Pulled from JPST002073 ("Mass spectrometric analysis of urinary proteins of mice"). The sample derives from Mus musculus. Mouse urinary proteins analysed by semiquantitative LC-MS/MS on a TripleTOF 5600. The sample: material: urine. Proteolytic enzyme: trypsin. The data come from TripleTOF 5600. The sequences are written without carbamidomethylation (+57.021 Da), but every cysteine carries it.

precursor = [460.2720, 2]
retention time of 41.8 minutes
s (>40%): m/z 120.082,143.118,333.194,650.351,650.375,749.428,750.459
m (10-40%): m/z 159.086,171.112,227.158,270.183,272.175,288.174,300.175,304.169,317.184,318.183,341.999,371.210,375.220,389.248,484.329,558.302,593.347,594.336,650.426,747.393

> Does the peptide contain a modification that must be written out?
No, nothing to report.

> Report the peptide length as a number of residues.
Number of residues: 8.

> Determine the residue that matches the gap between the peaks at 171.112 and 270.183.
For a gap of 99.071, the match is valine (V), with residue mass 99.068.

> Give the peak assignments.
  333.194 y2
  593.347 y4
  650.375 y5
  749.428 y6
  375.220 y6^2
  171.112 b2
  270.183 b3
  143.118 a2
  304.169 int(VGF)
  318.183 int(GFL)
  120.082 imm. F

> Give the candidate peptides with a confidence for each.
#1 GLVGFLWK (0.95)

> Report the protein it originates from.
Nidogen-1 (Nid1, P10493), residues 224 to 231.

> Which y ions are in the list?
y2, y4, y5 and y6.

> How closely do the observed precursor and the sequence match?
A theoretical m/z of 460.2736 puts the error at -3.6 ppm.